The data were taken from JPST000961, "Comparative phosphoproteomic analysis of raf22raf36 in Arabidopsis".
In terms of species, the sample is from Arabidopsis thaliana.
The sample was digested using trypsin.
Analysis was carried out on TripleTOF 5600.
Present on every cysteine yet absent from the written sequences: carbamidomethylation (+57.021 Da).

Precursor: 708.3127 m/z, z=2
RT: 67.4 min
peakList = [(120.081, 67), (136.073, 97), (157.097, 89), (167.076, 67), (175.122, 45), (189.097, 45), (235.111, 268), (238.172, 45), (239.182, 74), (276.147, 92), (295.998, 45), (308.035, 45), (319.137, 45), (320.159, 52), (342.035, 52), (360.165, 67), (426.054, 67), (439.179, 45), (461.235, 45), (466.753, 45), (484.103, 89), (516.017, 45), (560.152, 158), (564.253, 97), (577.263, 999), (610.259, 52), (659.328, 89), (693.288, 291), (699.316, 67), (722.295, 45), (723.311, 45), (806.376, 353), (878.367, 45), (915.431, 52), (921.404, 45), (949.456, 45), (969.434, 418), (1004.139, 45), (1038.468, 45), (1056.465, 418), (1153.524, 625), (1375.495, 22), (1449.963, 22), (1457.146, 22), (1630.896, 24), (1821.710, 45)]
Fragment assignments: [(577.263, "y9++"), (1153.524, "y9"), (969.434, "y7"), (1056.465, "y8"), (806.376, "y6"), (693.288, "y5"), (235.111, "a2"), (136.073, "immonium Y"), (564.253, "y4"), (120.081, "immonium F"), (699.316, "parent-H2O++"), (610.259, "b5"), (1038.468, "y8-H2O")]
Rank 1: DFPSYIECQEK 99%
Mods: only the fixed ones
Theoretical neutral mass: 1414.6075 Da
Precursor error: +2.4 ppm
Matched intensity: 68%
Neutral mass: 1414.611 Da
Order taken from the database: D1-F2, C8-K11